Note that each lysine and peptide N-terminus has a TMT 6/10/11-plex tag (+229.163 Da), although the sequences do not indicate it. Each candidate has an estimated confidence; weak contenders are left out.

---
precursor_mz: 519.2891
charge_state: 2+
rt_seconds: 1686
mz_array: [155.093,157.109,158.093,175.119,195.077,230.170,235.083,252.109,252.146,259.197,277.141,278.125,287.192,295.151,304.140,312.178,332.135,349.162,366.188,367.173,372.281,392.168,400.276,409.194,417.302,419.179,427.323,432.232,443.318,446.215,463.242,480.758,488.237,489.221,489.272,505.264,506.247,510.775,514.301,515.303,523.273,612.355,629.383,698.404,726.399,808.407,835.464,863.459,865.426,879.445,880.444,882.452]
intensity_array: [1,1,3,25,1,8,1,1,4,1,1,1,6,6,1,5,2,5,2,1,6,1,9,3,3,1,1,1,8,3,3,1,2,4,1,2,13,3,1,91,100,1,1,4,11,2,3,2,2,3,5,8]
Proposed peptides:
1. GLDPNHR, firm, 99%
Modified residues: only the fixed ones; Calculated mass: 1036.5617 Da; Error: +1.9 ppm; Share of listed intensity explained: 82%; Protein match: Bent, isoform F (bt, D1YSG0); Location: 3360-3366; Taxon: Drosophila melanogaster; Measured neutral mass: 1036.564 Da
Annotation: 157.109 (y(1)-H2O) | 158.093 (y(1)-NH3) | 175.119 (y(1)) | 230.170 (tag ion) | 252.109 (int NH) | 259.197 (a(1)) | 287.192 (b(1)) | 295.151 (y(2)-NH3) | 312.178 (y(2)) | 349.162 (int PNH) | 372.281 (a(2)) | 400.276 (b(2)) | 409.194 (y(3)-NH3) | 432.232 (b(6)++) | 505.264 (y(4)-H2O) | 506.247 (y(4)-NH3) | 510.775 (parent-NH3++) | 515.303 (b(3)) | 523.273 (y(4)) | 612.355 (b(4)) | 698.404 (a(5)) | 726.399 (b(5)) | 835.464 (a(6)) | 863.459 (b(6))

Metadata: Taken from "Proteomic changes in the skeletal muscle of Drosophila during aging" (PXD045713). The analysed material came from Drosophila melanogaster. Thoraces (50 per sample) homogenised in 8 M urea, LysC/trypsin digestion, TMT 10-plex labelling, pooled, basic pH reverse-phase fractionation, acidic pH C18 nanoLC-MS/MS on Orbitrap Fusion, data-dependent HCD. Recorded for this sample: run type: fraction series; strain: w1118; material: thorax (skeletal muscle), male; mixed conditions: age 1 week and 8 weeks; fraction: 10. enzyme=trypsin. Spectra from Orbitrap Fusion, fragmentation method HCD.